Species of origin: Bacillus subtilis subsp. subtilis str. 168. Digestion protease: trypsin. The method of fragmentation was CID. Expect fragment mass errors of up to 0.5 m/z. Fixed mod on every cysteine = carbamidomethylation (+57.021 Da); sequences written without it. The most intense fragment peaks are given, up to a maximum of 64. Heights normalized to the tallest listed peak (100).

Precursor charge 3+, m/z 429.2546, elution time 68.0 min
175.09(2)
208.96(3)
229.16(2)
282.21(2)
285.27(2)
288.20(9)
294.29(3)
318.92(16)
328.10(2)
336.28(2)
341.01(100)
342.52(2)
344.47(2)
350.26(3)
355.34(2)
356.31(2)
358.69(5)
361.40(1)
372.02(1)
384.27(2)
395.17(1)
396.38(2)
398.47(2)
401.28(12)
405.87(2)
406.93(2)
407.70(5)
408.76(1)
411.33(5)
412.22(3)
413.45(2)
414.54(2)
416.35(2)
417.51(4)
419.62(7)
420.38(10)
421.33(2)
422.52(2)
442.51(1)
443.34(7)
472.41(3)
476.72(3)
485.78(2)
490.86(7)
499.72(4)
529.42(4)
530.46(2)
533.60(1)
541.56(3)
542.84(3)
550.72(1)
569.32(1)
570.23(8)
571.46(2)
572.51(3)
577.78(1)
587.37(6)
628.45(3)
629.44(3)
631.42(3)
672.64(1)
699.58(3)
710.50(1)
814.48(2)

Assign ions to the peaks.
y2 +LR (288.20) | y3 +L (401.28) | y4 +A (472.41) | y5 +D (587.37) | y5(2+) (294.29) | y6(2+) +E (358.69) | b8(2+) (407.70) | b9(2+) +A (443.34) | b10(2+) +L (499.72) | b7-H2O(2+) (341.01)

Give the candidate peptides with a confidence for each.
KLLSGAEDALLR
Match confidence: 0.99

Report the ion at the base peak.
m/z 341.01: b7-H2O(2+), the first 7 residues (KLLSGAE), charge 2+ after loss of water.

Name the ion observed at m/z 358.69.
m/z 358.69 corresponds to y6(2+), i.e. the last 6 residues (EDALLR), charge 2+.

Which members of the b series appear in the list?
b8, b9 and b10.

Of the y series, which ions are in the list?
y2, y3, y4, y5 and y6.